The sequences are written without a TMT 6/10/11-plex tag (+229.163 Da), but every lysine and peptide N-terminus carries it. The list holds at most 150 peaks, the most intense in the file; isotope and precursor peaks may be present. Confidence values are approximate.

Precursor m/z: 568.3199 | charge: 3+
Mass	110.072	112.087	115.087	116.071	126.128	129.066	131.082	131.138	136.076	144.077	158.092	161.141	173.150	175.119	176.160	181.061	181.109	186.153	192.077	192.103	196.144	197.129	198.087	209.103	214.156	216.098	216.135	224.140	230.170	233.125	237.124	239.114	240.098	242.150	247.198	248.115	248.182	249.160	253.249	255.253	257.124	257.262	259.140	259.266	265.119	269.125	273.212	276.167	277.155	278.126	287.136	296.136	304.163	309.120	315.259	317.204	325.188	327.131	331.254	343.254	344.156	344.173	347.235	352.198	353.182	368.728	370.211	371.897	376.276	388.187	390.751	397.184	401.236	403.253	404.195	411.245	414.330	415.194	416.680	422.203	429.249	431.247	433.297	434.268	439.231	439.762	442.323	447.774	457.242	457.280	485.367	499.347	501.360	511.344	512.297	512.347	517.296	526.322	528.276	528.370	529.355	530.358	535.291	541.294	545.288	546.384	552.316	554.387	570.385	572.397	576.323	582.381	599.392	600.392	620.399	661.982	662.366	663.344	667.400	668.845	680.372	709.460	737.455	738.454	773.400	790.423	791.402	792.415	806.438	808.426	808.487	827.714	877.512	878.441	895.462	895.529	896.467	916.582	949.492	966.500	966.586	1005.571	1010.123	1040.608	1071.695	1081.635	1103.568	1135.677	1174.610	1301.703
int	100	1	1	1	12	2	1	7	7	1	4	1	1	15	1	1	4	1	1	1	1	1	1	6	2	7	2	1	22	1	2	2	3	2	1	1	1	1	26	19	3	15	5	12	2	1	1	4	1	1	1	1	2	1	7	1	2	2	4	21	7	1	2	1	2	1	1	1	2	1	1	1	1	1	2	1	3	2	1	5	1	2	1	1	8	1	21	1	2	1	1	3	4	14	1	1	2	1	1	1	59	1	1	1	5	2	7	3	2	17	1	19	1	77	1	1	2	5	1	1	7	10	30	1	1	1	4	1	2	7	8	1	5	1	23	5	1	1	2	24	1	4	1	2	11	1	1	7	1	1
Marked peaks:
175.119,y(1)
276.167,y(2)
439.231,y(3)
552.316,y(4)
680.372,y(5)
808.426,y(6)
895.462,y(7)
966.500,y(8)
1103.568,y(9)
1174.610,y(10)
343.254,b(1)
442.323,b(2)
529.355,b(3)
600.392,b(4)
737.455,b(5)
808.487,b(6)
895.529,b(7)
512.297,b(8)^2+
576.323,b(9)^2+
158.092,y(1)-NH3
259.140,y(2)-NH3
422.203,y(3)-NH3
535.291,y(4)-NH3
662.366,y(5)-H2O
663.344,y(5)-NH3
790.423,y(6)-H2O
791.402,y(6)-NH3
878.441,y(7)-NH3
511.344,b(3)-H2O
582.381,b(4)-H2O
877.512,b(7)-H2O
1005.571,b(8)-H2O
315.259,a(1)
414.330,a(2)
501.360,a(3)
572.397,a(4)
709.460,a(5)
181.109,int. AH-CO
198.087,int. SQ-H2O
209.103,int. AH
214.156,int. QI-CO
216.098,int. SQ
237.124,int. YT-CO
242.150,int. QI
249.160,int. IY-CO
257.124,int. QQ
265.119,int. YT
269.125,int. ASQ-H2O
277.155,int. IY
278.126,int. SAH-H2O
287.136,int. ASQ
296.136,int. SAH
344.156,int. SQQ
370.211,int. QQI
415.194,int. ASQQ
457.242,int. SQQI
110.072,imm. H
112.087,imm. R-NH3
136.076,imm. Y
230.170,whole tag
126.128,reporter ion
131.138,reporter ion
512.347,b(3)-H2O isotope
530.358,b(3) isotope
738.454,b(5) isotope
896.467,y(7) isotope
Proposed peptide: LVSAHASQQIYTR
Estimated confidence: 0.99
Modified residues: only the fixed ones; Error: +0.8 ppm; Measured neutral mass: 1701.938 Da

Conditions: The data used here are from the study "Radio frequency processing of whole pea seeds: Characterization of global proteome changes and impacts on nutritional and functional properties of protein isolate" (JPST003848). Organism of origin: Lathyrus oleraceus subsp. oleraceus. Experimental condition: material: seed protein isolate. The digesting enzyme was trypsin. The measurements were made on Q Exactive.